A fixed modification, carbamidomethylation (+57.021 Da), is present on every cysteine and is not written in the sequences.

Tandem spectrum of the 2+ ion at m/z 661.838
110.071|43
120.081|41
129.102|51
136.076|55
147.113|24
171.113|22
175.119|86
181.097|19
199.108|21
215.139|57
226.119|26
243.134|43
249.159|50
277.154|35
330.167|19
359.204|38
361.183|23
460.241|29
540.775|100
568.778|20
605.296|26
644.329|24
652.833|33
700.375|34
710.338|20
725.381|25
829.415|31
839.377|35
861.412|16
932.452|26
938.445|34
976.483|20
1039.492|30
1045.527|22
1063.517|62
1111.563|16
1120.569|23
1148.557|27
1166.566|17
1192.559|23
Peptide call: LESFESLRGER [confident, 99%]
PTMs: none | Chemical formula: C56H91N17O20 | Explained intensity: 51% | Cleavages seen: 6 of 10 | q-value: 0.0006 | Protein match: Rho guanine nucleotide exchange factor 2 (Arhgef2, Q60875) | Species: Mus musculus | Precursor neutral mass: 1321.661 Da | Residues the ladder does not order: F4-E5, S6-R8, G9-E10
Peak labels:
540.775 → y9^2
175.119 → y1
1063.517 → y9-NH3
215.139 → a2
243.134 → b2
120.081 → imm(F)
359.204 → y6^2
700.375 → y6-NH3
652.833 → precursor-H2O^2
829.415 → y7-NH3
1148.557 → b10
605.296 → y10^2
1120.569 → a10
1192.559 → y10-NH3
361.183 → y3
976.483 → y8-NH3
330.167 → b3

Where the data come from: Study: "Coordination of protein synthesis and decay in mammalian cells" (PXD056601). Sample organism: Mus musculus. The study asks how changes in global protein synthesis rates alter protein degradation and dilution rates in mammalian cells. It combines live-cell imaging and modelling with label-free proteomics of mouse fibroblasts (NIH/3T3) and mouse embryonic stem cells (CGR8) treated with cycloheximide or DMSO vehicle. The proteins were cleaved with trypsin. The instrument in this experiment was Orbitrap Exploris 480; ions were fragmented by HCD.